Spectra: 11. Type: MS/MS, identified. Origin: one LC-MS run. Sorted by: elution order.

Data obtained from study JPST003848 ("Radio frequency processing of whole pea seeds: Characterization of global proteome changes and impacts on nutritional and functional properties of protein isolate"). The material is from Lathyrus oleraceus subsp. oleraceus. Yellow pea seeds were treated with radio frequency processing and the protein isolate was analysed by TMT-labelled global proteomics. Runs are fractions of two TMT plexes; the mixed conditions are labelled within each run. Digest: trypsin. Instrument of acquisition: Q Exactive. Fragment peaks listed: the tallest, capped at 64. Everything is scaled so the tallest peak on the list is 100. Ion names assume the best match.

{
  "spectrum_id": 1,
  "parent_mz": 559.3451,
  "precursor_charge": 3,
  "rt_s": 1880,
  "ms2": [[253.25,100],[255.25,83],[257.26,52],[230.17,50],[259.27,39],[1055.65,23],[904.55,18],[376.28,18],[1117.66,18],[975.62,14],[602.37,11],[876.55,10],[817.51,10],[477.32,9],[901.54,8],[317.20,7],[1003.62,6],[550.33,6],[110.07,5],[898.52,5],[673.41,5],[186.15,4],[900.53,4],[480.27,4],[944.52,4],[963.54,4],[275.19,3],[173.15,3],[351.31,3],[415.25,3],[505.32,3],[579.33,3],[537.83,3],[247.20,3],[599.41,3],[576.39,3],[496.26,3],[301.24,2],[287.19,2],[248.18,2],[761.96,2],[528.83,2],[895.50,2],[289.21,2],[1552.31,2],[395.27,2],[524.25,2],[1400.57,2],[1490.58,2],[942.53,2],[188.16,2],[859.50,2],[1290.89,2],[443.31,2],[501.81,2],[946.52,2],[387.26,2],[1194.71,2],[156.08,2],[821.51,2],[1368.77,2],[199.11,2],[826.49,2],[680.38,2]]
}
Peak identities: 230.17 -> cleaved tag | 376.28 -> y1 | 505.32 -> y2 | 528.83 -> b6-H2O++ | 537.83 -> b6++ | 602.37 -> y3 | 673.41 -> y4 | 817.51 -> b3 | 859.50 -> y6 | 876.55 -> a4 | 904.55 -> b4 | 975.62 -> a5 | 1003.62 -> b5
Best hit: [TMT6plex]-K[TMT6plex]TESVAPEK[TMT6plex]
Probability: 0.90
Modifications: a TMT 6/10/11-plex tag on the N-terminus, a TMT 6/10/11-plex tag on K1 and a TMT 6/10/11-plex tag on K9; Formula: C66[13C]12H133N14[15N]3O22; Bond coverage: 6 of 8; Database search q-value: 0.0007; Neutral mass: 1675.013 Da; Order not fixed by the main ion series: K1-E3

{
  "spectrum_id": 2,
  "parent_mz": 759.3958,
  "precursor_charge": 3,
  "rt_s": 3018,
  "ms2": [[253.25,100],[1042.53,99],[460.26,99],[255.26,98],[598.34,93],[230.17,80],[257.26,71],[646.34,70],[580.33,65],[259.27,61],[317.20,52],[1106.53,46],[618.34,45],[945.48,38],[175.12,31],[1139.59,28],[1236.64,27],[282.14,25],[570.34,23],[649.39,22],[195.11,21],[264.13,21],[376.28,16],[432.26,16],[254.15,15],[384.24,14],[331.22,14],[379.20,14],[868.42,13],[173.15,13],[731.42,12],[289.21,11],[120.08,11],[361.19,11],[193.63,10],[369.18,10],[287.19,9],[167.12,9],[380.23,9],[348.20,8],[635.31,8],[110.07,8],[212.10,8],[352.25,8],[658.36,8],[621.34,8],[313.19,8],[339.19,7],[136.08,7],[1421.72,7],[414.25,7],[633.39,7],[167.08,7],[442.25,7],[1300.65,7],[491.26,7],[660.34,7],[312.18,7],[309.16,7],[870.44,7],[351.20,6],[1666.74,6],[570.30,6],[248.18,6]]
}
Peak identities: 136.08 -> Imm-Y | 175.12 -> y1 | 230.17 -> cleaved tag | 289.21 -> a1 | 317.20 -> b1 | 414.25 -> b2 | 570.34 -> a4 | 580.33 -> b4-H2O | 598.34 -> b4 | 635.31 -> y5-CH4SO | 945.48 -> y8-CH4SO | 1042.53 -> y9-CH4SO | 1106.53 -> y9 | 1139.59 -> y10-CH4SO | 1236.64 -> y11-CH4SO | 1300.65 -> y11
Best hit: [TMT6plex]-SPPSPPPSPPPPNVM[Oxidation]VYDR
Probability: 0.90
Modifications: a TMT 6/10/11-plex tag on the N-terminus and oxidation on M15; Formula: C100[13C]4H159N24[15N]O30S; Bond coverage: 6 of 18; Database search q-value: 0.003; Neutral mass: 2275.166 Da; Order not fixed by the main ion series: P3-S4, P5-S8, P11-D18

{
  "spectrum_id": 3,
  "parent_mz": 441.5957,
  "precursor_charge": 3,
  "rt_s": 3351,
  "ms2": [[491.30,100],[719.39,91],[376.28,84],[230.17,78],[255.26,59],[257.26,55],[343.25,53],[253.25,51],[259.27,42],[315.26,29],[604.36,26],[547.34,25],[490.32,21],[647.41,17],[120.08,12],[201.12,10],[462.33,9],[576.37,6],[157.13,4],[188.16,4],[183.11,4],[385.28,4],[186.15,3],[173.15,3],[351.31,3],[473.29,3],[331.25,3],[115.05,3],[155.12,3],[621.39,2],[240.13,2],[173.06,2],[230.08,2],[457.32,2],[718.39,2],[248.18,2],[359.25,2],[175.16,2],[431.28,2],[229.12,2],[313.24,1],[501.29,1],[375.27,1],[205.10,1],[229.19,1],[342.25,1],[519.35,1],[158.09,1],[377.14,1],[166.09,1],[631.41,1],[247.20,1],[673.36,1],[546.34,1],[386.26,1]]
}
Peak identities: 115.05 -> internal GG | 120.08 -> Imm-F | 173.06 -> internal GD | 201.12 -> internal DI-CO | 205.10 -> internal FG | 229.12 -> internal DI | 230.08 -> internal GGD | 230.17 -> cleaved tag | 315.26 -> a1 | 343.25 -> b1 | 359.25 -> y1-NH3 | 376.28 -> y1 | 377.14 -> internal FGGD | 462.33 -> a2 | 473.29 -> y2-H2O | 490.32 -> b2 | 491.30 -> y2 | 519.35 -> a3 | 547.34 -> b3 | 576.37 -> a4 | 604.36 -> b4 | 719.39 -> b5
Best hit: [TMT6plex]-LFGGDIDK[TMT6plex]
Probability: 0.95
Modifications: a TMT 6/10/11-plex tag on the N-terminus and a TMT 6/10/11-plex tag on K8; Formula: C55[13C]8H101N11[15N]2O17; Bond coverage: 7 of 7; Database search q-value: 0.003; Neutral mass: 1321.765 Da; Order not fixed by the main ion series: none

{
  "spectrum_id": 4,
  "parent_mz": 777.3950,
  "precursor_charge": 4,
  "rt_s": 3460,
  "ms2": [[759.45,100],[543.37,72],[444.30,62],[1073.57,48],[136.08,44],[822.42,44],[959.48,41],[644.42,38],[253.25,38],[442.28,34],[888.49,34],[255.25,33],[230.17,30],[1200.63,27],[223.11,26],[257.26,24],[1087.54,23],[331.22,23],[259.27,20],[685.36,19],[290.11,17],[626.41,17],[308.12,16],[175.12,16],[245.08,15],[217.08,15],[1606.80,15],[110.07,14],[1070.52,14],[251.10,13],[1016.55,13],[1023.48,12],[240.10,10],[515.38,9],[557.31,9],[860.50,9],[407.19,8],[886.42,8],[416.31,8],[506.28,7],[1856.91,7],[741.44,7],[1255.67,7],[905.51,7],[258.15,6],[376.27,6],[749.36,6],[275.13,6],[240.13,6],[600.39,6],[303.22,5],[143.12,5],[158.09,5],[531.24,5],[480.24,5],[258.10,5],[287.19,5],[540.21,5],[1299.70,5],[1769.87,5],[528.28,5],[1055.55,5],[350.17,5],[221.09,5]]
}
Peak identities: 110.07 -> Imm-H | 136.08 -> Imm-Y | 158.09 -> y1-NH3 | 175.12 -> y1 | 217.08 -> internal TD | 223.11 -> internal SY-CO | 230.17 -> cleaved tag | 245.08 -> internal DE | 251.10 -> internal SY | 275.13 -> internal HH | 290.11 -> internal SYG-H2O | 303.22 -> a1 | 308.12 -> internal SYG | 331.22 -> b1 | 350.17 -> internal SYV | 407.19 -> internal GSYV | 416.31 -> a2 | 442.28 -> y4-CH4SO | 444.30 -> b2 | 506.28 -> y4 | 515.38 -> a3 | 531.24 -> internal QHHQ | 543.37 -> b3 | 557.31 -> y5-CH4SO | 626.41 -> b4-H2O | 644.42 -> b4 | 685.36 -> y6-CH4SO | 741.44 -> b5-H2O | 749.36 -> y6 | 759.45 -> b5 | 822.42 -> y7-CH4SO | 860.50 -> a6 | 886.42 -> y7 | 888.49 -> b6 | 959.48 -> y8-CH4SO | 1016.55 -> b7 | 1023.48 -> y8 | 1055.55 -> b8-H2O | 1073.57 -> b8 | 1087.54 -> y9-CH4SO | 1200.63 -> y10-CH4SO | 1255.67 -> b10-H2O | 1299.70 -> y11-CH4SO | 1606.80 -> y14-CH4SO | 1769.87 -> y15-CH4SO | 1856.91 -> y16-CH4SO
Best hit: [TMT6plex]-TLVTDEQGLSYGSYVLQHHQDALM[Oxidation]R
Probability: 0.99
Modifications: a TMT 6/10/11-plex tag on the N-terminus and oxidation on M24; Formula: C132[13C]4H213N36[15N]O44S; Bond coverage: 13 of 24; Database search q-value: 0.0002; Neutral mass: 3105.551 Da; Order not fixed by the main ion series: L9-Q17, Q20-D21, A22-M24

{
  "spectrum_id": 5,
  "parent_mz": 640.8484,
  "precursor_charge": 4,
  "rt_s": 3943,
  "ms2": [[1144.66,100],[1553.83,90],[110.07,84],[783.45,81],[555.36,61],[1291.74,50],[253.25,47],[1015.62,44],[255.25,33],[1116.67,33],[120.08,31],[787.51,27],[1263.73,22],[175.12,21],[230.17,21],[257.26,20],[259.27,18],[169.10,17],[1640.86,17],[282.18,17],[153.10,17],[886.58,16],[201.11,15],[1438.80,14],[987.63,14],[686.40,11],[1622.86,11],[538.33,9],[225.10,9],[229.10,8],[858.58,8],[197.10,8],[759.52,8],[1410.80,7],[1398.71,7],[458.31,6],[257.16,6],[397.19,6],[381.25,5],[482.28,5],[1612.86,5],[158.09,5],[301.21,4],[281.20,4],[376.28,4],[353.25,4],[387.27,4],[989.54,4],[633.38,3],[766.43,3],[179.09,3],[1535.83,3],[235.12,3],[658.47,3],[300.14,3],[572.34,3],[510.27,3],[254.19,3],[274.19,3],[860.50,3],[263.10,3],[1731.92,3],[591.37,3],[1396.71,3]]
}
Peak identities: 110.07 -> Imm-H | 120.08 -> Imm-F | 158.09 -> y1-NH3 | 169.10 -> internal PA | 175.12 -> y1 | 197.10 -> internal SH-CO | 201.11 -> internal PM-CO | 225.10 -> internal SH | 229.10 -> internal PM | 230.17 -> cleaved tag | 235.12 -> internal HP | 257.16 -> y2-NH3 | 263.10 -> internal FD | 274.19 -> y2 | 282.18 -> internal PAI | 300.14 -> internal MPA | 301.21 -> b1 | 381.25 -> internal PAIV | 387.27 -> y3 | 397.19 -> internal PMPA | 458.31 -> y4 | 510.27 -> internal PMPAI | 538.33 -> y5-NH3 | 555.36 -> y5 | 658.47 -> b2 | 686.40 -> y6 | 759.52 -> a3 | 766.43 -> y7-NH3 | 783.45 -> y7 | 787.51 -> b3 | 858.58 -> a4 | 886.58 -> b4 | 989.54 -> y9-H2O | 1015.62 -> b5 | 1116.67 -> a6 | 1144.66 -> b6 | 1263.73 -> a7 | 1291.74 -> b7 | 1398.71 -> y12-H2O | 1410.80 -> a8 | 1438.80 -> b8 | 1535.83 -> b9-H2O | 1553.83 -> b9 | 1612.86 -> a10 | 1622.86 -> b10-H2O | 1640.86 -> b10
Best hit: [TMT6plex]-AK[TMT6plex]EVEEFFDSHPMPAIVR
Probability: 0.99
Modifications: a TMT 6/10/11-plex tag on the N-terminus and a TMT 6/10/11-plex tag on K2; Formula: C111[13C]8H184N26[15N]2O32S; Bond coverage: 17 of 17; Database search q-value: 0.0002; Neutral mass: 2559.364 Da; Order not fixed by the main ion series: none

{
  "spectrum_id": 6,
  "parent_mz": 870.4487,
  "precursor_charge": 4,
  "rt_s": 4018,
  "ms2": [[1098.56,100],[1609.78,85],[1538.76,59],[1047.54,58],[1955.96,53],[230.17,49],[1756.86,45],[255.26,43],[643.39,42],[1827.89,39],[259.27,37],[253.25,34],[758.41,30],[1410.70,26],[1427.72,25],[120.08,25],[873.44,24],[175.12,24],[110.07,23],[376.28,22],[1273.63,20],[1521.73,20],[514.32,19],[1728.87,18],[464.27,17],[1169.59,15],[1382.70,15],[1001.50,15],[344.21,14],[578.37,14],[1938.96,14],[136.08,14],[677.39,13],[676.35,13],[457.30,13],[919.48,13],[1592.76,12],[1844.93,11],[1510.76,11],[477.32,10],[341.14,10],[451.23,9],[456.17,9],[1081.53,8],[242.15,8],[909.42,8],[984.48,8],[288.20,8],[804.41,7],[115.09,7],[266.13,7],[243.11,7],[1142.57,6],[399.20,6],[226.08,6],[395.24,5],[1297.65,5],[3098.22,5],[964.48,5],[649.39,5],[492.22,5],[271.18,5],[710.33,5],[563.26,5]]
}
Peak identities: 110.07 -> Imm-H | 120.08 -> Imm-F | 136.08 -> Imm-Y | 175.12 -> y1 | 230.17 -> cleaved tag | 242.15 -> internal QL | 243.11 -> internal QN | 266.13 -> internal HQ | 271.18 -> y2-NH3 | 288.20 -> y2 | 341.14 -> internal PQD | 344.21 -> b1 | 456.17 -> internal PQDD | 457.30 -> b2 | 492.22 -> internal QPEH | 514.32 -> b3 | 563.26 -> internal PEHQA | 643.39 -> y6 | 710.33 -> internal PEHQAF | 758.41 -> y7 | 873.44 -> y8 | 919.48 -> b6 | 984.48 -> y9-NH3 | 1001.50 -> y9 | 1047.54 -> b7 | 1081.53 -> y10-NH3 | 1098.56 -> y10 | 1169.59 -> y11 | 1273.63 -> b9 | 1297.65 -> y12 | 1382.70 -> a10 | 1410.70 -> b10 | 1510.76 -> a11 | 1521.73 -> b11-NH3 | 1538.76 -> b11 | 1592.76 -> b12-NH3 | 1609.78 -> b12 | 1728.87 -> a13 | 1756.86 -> b13 | 1827.89 -> b14 | 1955.96 -> b15
Best hit: [TMT6plex]-NLGYQNQPEHQAFAQLLQAPQDDANAVIR
Probability: 0.99
Modifications: a TMT 6/10/11-plex tag on the N-terminus; Formula: C149[13C]4H237N44[15N]O48; Bond coverage: 21 of 28; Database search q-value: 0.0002; Neutral mass: 3477.766 Da; Order not fixed by the main ion series: Y4-N6, P8-E9, A24-V27

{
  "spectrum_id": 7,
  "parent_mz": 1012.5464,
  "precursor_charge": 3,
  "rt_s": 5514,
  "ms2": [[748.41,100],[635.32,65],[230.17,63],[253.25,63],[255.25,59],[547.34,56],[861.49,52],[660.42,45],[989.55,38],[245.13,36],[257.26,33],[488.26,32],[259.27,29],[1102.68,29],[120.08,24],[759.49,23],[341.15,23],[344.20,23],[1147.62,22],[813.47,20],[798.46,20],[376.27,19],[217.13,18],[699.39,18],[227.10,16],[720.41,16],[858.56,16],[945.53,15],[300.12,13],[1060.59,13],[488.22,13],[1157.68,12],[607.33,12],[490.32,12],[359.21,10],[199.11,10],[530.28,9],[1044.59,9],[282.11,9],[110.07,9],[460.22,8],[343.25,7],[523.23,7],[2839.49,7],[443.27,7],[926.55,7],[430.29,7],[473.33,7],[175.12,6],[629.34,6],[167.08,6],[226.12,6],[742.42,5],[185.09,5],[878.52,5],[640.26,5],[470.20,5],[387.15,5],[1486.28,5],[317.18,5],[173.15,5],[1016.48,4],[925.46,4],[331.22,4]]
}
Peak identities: 120.08 -> Imm-F | 167.08 -> internal SP-H2O | 185.09 -> internal SP | 199.11 -> internal PE-CO | 217.13 -> internal FP-CO | 227.10 -> internal PE | 230.17 -> cleaved tag | 245.13 -> internal FP | 282.11 -> internal PSD-H2O | 300.12 -> internal PSD | 331.22 -> a1 | 341.15 -> internal PEN | 344.20 -> internal PFV | 359.21 -> b1 | 376.27 -> y1 | 387.15 -> internal SPSD | 443.27 -> internal PFVV | 488.22 -> internal PENF | 488.26 -> b2 | 490.32 -> y2 | 547.34 -> y3 | 607.33 -> a3 | 635.32 -> b3 | 640.26 -> internal PSDPEN | 660.42 -> y4 | 720.41 -> a4 | 748.41 -> b4 | 759.49 -> y5 | 858.56 -> y6 | 861.49 -> b5 | 989.55 -> b6 | 1060.59 -> b7 | 1102.68 -> y8 | 1147.62 -> b8
Best hit: [TMT6plex]-EEFLIQASPSDPENFPFVVLGNK[TMT6plex]
Probability: 0.99
Modifications: a TMT 6/10/11-plex tag on the N-terminus and a TMT 6/10/11-plex tag on K23; Formula: C135[13C]8H217N29[15N]2O41; Bond coverage: 15 of 22; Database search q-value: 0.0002; Neutral mass: 3034.617 Da; Order not fixed by the main ion series: P9-F15, P16-F17
Probable second peptide in the scan: [TMT6plex]-LSPGDVFVIPAGHPVAINASSDLNLIGFGINAENNER (4+), giving 175.12 -> y1 | 430.29 -> b2 | 699.39 -> b5 | 798.46 -> b6 | 945.53 -> b7 | 1016.48 -> y9 | 1044.59 -> b8 | 1157.68 -> b9

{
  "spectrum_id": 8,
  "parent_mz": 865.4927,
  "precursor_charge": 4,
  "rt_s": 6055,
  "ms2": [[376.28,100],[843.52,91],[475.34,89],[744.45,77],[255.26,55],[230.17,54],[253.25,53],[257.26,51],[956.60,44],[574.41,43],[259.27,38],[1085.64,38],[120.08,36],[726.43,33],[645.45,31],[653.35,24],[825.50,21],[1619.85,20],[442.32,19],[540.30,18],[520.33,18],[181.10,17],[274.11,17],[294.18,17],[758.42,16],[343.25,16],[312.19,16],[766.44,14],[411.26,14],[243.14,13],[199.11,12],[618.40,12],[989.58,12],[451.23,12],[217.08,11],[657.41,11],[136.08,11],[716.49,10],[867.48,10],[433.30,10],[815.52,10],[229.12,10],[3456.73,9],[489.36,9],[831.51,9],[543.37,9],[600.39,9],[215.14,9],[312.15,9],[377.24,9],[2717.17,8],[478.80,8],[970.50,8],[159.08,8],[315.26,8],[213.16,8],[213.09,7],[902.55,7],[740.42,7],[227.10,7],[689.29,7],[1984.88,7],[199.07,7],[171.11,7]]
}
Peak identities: 120.08 -> Imm-F | 171.11 -> internal AV | 181.10 -> internal PT-H2O | 199.07 -> internal ES-H2O | 199.11 -> internal PT | 213.16 -> internal VL | 215.14 -> internal TI | 217.08 -> internal ES | 229.12 -> internal VE | 230.17 -> cleaved tag | 243.14 -> internal LE | 274.11 -> internal SEG | 294.18 -> internal PTI-H2O | 312.19 -> internal PTI | 315.26 -> a1 | 343.25 -> b1 | 376.28 -> y1 | 411.26 -> internal VPTI | 442.32 -> b2 | 475.34 -> y2 | 540.30 -> internal PTIVE | 543.37 -> b3 | 574.41 -> y3 | 600.39 -> b4 | 645.45 -> y4 | 657.41 -> b5 | 716.49 -> y5 | 726.43 -> b6-H2O | 744.45 -> b6 | 815.52 -> a7 | 825.50 -> b7-H2O | 831.51 -> y6 | 843.52 -> b7 | 902.55 -> y7 | 956.60 -> b8 | 989.58 -> y8 | 1085.64 -> b9 | 1619.85 -> b14
Best hit: [TMT6plex]-IVTGGSVLESEGNFVVPTIVEISADAAVVK[TMT6plex]
Probability: 0.99
Modifications: a TMT 6/10/11-plex tag on the N-terminus and a TMT 6/10/11-plex tag on K30; Formula: C150[13C]8H262N34[15N]2O49; Bond coverage: 18 of 29; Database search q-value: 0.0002; Neutral mass: 3457.942 Da; Order not fixed by the main ion series: S10-F14, V15-I22

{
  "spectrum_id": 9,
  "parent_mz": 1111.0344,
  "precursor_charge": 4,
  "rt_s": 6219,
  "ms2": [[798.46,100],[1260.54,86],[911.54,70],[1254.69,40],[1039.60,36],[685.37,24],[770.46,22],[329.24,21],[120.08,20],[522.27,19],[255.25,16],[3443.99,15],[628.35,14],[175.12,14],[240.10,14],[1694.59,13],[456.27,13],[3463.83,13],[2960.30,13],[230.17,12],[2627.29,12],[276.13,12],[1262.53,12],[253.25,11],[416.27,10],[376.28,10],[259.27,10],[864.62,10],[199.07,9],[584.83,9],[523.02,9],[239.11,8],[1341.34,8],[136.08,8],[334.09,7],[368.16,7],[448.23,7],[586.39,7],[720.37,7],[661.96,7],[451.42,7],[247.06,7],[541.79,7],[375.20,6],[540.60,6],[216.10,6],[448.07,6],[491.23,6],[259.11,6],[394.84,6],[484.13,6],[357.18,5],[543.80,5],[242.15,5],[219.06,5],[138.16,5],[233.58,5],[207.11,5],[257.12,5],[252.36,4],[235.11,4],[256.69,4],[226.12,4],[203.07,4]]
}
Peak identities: 120.08 -> Imm-F | 136.08 -> Imm-Y | 175.12 -> y1 | 203.07 -> internal DS | 207.11 -> internal SF-CO | 216.10 -> internal QS | 219.06 -> internal PC[+45.9877]-CO | 230.17 -> cleaved tag | 235.11 -> internal SF | 242.15 -> internal LQ | 247.06 -> internal PC[+45.9877] | 257.12 -> internal QQ | 276.13 -> internal FQ | 329.24 -> b1 | 334.09 -> internal PC[+45.9877]S | 375.20 -> y3 | 416.27 -> b2 | 522.27 -> y4 | 628.35 -> b4 | 685.37 -> b5 | 770.46 -> a6 | 798.46 -> b6 | 911.54 -> b7 | 1039.60 -> b8 | 1254.69 -> b10 | 1260.54 -> y10
Best hit: [+229.1629]-VSPDGLLQQSSTVADSVSFQFADGVTESVPC[+45.9877]SYIEFAER
Probability: 0.90
Neutral mass: 4440.108 Da

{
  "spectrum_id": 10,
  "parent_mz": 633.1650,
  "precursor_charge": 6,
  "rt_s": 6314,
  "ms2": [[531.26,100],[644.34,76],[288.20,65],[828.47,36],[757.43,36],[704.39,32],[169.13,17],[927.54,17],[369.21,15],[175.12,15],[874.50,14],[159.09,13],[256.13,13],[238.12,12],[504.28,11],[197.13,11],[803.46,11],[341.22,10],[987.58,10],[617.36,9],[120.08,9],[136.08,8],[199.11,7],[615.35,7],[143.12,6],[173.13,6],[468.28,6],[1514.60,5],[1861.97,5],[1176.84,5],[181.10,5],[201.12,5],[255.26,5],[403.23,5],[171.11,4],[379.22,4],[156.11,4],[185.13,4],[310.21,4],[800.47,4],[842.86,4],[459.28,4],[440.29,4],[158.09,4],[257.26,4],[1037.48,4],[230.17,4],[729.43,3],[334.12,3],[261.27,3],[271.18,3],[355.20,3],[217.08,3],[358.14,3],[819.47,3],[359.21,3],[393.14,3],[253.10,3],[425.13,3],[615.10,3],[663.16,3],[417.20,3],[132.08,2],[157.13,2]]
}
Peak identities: 120.08 -> Imm-F | 136.08 -> Imm-Y | 143.12 -> internal AV-CO | 157.13 -> internal IA-CO | 158.09 -> y1-NH3 | 159.09 -> Imm-W | 169.13 -> internal VP-CO | 171.11 -> internal AV | 173.13 -> internal SL-CO | 175.12 -> y1 | 181.10 -> internal PT-H2O | 185.13 -> internal IA | 197.13 -> internal VP | 199.11 -> internal PT | 201.12 -> internal SL | 217.08 -> internal DT | 230.17 -> cleaved tag | 238.12 -> internal PTG-H2O | 256.13 -> internal PTG | 271.18 -> y2-NH3 | 288.20 -> y2 | 310.21 -> internal PVI | 334.12 -> internal WM[Oxidation] | 355.20 -> internal VPTG | 358.14 -> internal NDQ | 359.21 -> b1 | 369.21 -> internal AVPT | 393.14 -> internal YND | 403.23 -> y3 | 417.20 -> internal SLTD | 468.28 -> internal PTGIV | 504.28 -> y4 | 531.26 -> b3 | 615.35 -> internal PTGIVF | 617.36 -> y5 | 644.34 -> b4 | 704.39 -> y6 | 729.43 -> a5 | 757.43 -> b5 | 800.47 -> a6 | 803.46 -> y7 | 828.47 -> b6 | 874.50 -> y8 | 927.54 -> b7 | 987.58 -> y9
Best hit: [TMT6plex]-EGDIIAVPTGIVFWM[Oxidation]YNDQDTPVIAVSLTDIR
Probability: 0.90
Modifications: a TMT 6/10/11-plex tag on the N-terminus and oxidation on M15; Formula: C169[13C]4H270N39[15N]O53S; Bond coverage: 15 of 31; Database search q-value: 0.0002; Neutral mass: 3792.946 Da; Order not fixed by the main ion series: G2-D3, P8-V23

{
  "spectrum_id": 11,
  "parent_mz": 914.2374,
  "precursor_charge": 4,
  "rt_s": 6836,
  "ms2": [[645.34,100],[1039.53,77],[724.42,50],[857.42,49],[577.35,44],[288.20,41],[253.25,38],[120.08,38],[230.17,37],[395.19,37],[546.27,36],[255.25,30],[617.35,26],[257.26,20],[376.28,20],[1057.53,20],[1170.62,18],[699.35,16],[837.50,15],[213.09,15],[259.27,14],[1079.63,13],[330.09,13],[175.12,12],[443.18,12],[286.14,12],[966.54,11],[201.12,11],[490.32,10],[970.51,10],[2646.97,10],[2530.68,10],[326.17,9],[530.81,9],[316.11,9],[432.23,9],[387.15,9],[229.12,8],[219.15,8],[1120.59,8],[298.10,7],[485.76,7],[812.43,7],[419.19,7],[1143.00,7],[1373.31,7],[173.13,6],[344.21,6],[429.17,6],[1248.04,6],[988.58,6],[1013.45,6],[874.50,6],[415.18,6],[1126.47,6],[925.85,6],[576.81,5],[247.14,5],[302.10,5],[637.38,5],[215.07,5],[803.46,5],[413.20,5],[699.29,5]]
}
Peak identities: 120.08 -> Imm-F | 173.13 -> internal LS-CO | 201.12 -> internal LS | 213.09 -> internal PD | 219.15 -> internal FV-CO | 229.12 -> internal DL | 230.17 -> cleaved tag | 247.14 -> internal FV | 286.14 -> internal GDL | 326.17 -> internal PDL | 376.28 -> y1 | 413.20 -> internal PDLS | 419.19 -> internal FVGD | 432.23 -> b2 | 490.32 -> y2 | 546.27 -> b3 | 577.35 -> y3 | 617.35 -> a4 | 645.34 -> b4 | 724.42 -> y4 | 837.50 -> y5 | 857.42 -> b6 | 966.54 -> y6 | 970.51 -> b7 | 1039.53 -> b8-H2O | 1057.53 -> b8 | 1079.63 -> y7 | 1170.62 -> b9
Best hit: [TMT6plex]-SDNVPDLSLFVGDLAADVTDSTLLEIFSNK[TMT6plex]
Probability: 0.90
Modifications: a TMT 6/10/11-plex tag on the N-terminus and a TMT 6/10/11-plex tag on K30; Formula: C157[13C]8H263N35[15N]2O55; Bond coverage: 14 of 29; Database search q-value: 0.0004; Neutral mass: 3652.920 Da; Order not fixed by the main ion series: S1-D2, P5-D6, F10-L23